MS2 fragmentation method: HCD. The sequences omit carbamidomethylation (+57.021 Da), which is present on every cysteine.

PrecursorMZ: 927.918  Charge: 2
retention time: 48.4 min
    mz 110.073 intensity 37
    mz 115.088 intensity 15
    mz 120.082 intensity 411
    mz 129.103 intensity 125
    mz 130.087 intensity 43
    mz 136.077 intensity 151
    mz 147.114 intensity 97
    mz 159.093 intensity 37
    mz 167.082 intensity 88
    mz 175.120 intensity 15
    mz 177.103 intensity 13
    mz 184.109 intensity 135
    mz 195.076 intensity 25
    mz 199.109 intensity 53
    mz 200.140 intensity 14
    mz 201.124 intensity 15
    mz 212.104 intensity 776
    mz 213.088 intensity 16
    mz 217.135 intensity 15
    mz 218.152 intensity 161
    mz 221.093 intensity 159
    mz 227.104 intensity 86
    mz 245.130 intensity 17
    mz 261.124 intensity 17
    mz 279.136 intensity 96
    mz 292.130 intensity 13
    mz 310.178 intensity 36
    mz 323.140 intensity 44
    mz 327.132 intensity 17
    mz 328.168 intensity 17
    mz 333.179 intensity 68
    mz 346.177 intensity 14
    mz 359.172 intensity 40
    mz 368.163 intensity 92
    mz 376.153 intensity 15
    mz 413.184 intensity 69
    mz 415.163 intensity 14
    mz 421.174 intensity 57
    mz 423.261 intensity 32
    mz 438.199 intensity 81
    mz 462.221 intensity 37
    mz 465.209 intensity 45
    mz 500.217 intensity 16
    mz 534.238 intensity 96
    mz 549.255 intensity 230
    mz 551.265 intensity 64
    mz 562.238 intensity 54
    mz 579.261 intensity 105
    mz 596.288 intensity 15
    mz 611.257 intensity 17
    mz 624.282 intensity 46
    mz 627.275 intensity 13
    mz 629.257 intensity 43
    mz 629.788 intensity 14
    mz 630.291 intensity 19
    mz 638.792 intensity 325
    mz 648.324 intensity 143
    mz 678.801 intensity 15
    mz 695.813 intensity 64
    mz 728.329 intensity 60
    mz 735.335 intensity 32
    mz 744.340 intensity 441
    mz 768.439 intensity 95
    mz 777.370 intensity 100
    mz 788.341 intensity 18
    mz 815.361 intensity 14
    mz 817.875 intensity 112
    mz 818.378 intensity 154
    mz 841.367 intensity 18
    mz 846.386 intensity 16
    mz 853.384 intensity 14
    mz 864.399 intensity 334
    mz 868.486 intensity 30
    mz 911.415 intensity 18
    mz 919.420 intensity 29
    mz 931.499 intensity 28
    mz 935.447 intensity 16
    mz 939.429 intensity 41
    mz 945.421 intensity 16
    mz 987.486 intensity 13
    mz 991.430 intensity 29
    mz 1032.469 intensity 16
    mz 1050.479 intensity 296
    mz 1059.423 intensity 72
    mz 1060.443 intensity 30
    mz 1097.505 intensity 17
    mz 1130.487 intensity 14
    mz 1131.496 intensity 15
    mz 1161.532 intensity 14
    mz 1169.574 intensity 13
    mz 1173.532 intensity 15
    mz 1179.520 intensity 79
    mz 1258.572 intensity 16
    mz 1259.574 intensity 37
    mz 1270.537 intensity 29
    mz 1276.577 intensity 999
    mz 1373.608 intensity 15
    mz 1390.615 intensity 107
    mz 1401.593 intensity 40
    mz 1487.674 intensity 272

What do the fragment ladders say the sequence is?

The precursor, m/z 927.918 with charge state 2+, has neutral mass 1853.821 Da.

Stepping through the y ions from the C-terminus, beginning from water plus a proton (19.018):
y1 147.114: +128.096 = K
y2 218.152: +71.038 = A
y3 333.179: +115.027 = D
y4 462.221: +129.042 = E
y5 549.255: +87.034 = S
y6 648.324: +99.069 = V
y7 777.370: +129.046 = E
y8 864.399: +87.029 = S
y9 1050.479: +186.080 = W
y10 1179.520: +129.041 = E
y11 1276.577: +97.057 = P
y12 1390.615: +114.038 = N
y13 1487.674: +97.059 = P
Intact peptide (MH+) less the final y ion: 367.15 = residues not identified by this step

b ladder (N-terminus first), start = proton (1.007):
b2 221.093: +220.086 = a mass that would fit G + Y
b3 368.163: +147.070 = F
b5 579.261: +211.098 = a mass that would fit N + P
b? 991.430: +412.169 = residues not identified by this step

These singly charged ions give only part of the sequence: (220.086 Da)FPNPEWSEVSEDAK.

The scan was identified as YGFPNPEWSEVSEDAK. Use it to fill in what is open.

220.086: YG, 220.085 by calculation
Its calculated mass is 1853.811 Da, and the precursor gives 1853.821.

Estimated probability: 99%
Marked peaks:
y1	147.114
y2	218.152
y3	333.179
y4	462.221
y5	549.255
y6	648.324
y7	777.370
y8	864.399
y9	1050.479
y10	1179.520
y11	1276.577
y11^2	638.792
y12	1390.615
y12^2	695.813
y13	1487.674
y13^2	744.340
y14^2	817.875
y15^2	846.386
b2	221.093
b3	368.163
b5	579.261
b8	991.430
y1-H2O	129.103
y1-NH3	130.087
y2-H2O	200.140
y2-NH3	201.124
y9-H2O	1032.469
y11-H2O	1258.572
y11-H2O^2	629.788
y13-H2O^2	735.335
b5-NH3	562.238
a5	551.265
internal PN-CO	184.109
internal PE-CO	199.109
internal PN	212.104
internal FP-CO	217.135
internal PE	227.104
internal FP	245.130
internal FPN	359.172
internal PEW	413.184
internal PNPE	438.199
internal PEWS	500.217
internal PNPEW	624.282
internal PEWSE	629.257
internal PEWSEV	728.329
Imm-F	120.082
Imm-Y	136.077
Imm-W	159.093
y11-H2O^2 13C	630.291
y14^2 13C	818.378